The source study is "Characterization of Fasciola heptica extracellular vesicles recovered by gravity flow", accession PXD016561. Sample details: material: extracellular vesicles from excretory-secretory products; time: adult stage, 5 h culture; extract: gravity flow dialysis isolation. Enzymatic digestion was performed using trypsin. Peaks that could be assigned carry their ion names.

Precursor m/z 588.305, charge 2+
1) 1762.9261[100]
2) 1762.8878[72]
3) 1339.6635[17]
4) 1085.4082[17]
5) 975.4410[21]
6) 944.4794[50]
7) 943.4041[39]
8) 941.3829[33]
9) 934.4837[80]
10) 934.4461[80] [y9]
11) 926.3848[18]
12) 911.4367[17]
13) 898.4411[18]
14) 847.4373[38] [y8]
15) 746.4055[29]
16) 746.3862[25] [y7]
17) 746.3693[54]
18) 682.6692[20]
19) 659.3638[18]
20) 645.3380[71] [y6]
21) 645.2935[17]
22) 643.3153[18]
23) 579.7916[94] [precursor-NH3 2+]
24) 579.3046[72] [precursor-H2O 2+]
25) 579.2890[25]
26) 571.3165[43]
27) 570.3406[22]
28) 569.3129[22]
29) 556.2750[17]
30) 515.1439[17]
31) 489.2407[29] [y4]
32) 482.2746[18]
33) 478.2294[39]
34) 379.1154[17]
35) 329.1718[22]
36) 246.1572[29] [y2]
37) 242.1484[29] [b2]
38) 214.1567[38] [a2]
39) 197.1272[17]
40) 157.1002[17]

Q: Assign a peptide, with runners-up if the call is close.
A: QLSTTGVQDAR [almost certain]

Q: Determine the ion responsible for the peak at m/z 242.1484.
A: That's b2 at m/z 242.1484, in other words the first 2 residues (QL), charge 1+.

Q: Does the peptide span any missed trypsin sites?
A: Zero.